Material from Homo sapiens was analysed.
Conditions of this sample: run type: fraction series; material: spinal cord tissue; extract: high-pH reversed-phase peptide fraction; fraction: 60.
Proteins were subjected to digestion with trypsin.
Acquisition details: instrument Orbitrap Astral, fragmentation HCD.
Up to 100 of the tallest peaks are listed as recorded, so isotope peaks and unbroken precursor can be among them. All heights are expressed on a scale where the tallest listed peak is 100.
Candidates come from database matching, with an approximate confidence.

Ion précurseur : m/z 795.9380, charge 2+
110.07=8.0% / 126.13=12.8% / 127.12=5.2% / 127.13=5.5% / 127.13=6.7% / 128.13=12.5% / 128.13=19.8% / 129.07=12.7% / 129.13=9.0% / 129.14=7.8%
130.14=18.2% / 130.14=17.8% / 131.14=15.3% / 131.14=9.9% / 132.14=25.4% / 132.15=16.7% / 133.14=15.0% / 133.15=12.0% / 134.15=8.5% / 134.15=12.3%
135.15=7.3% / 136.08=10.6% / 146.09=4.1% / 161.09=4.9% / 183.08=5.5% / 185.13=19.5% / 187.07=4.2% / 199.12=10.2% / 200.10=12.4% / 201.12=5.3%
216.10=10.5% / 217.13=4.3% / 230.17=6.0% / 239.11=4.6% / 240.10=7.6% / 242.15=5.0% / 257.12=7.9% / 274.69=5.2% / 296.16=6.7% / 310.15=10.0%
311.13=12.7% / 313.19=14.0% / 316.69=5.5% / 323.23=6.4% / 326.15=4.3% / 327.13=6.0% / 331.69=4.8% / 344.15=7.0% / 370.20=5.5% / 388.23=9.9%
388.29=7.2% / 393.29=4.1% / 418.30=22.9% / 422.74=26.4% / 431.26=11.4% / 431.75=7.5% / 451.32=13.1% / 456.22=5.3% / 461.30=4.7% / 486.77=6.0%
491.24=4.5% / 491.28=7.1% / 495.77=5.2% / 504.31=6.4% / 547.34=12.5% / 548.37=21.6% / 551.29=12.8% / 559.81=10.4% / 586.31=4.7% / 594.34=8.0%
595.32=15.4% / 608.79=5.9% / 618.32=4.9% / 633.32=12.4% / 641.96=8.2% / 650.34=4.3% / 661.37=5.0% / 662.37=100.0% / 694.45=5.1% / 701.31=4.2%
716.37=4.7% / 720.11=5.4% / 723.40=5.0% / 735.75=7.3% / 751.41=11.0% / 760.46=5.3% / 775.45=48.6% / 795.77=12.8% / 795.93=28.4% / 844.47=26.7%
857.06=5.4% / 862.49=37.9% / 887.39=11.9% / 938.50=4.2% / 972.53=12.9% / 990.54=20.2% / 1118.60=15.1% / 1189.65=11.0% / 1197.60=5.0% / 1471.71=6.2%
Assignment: (tmtpro)-IEDLSQQAQLAA, high, 99%
Mods: a TMTpro tag on the N-terminus
Mass error: +1.8 ppm
Bonds covered: 9 of 11
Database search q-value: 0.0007
Protein: Nascent polypeptide-associated complex subunit alpha (NACA, Q13765)
Protein positions: 128-139
Taxon: Homo sapiens
Neutral mass: 1589.861 Da
Order taken from the database: Q9-L10
Assigned peaks: 662.37 b3+; 775.45 b4+; 862.49 b5+; 844.47 b5-H2O+; 132.14 tag reporter; 418.30 b1+; 990.54 b6+; 128.13 tag reporter; 130.14 tag reporter; 130.14 tag reporter; 132.15 tag reporter; 131.14 tag reporter; 1118.60 b7+; 133.14 tag reporter; 313.19 int(AQL); 972.53 b6-H2O+; 126.13 tag reporter; 128.13 tag reporter; 547.34 b2+; 134.15 tag reporter; 133.15 tag reporter; 1189.65 b8+; 131.14 tag reporter; 129.13 tag reporter; 134.15 tag reporter; 129.14 tag reporter; 135.15 tag reporter; 344.15 int(SQQ); 127.13 tag reporter; 127.13 tag reporter; 456.22 int(QQAQ); 127.12 tag reporter; 161.09 y2+; 326.15 int(SQQ-H2O)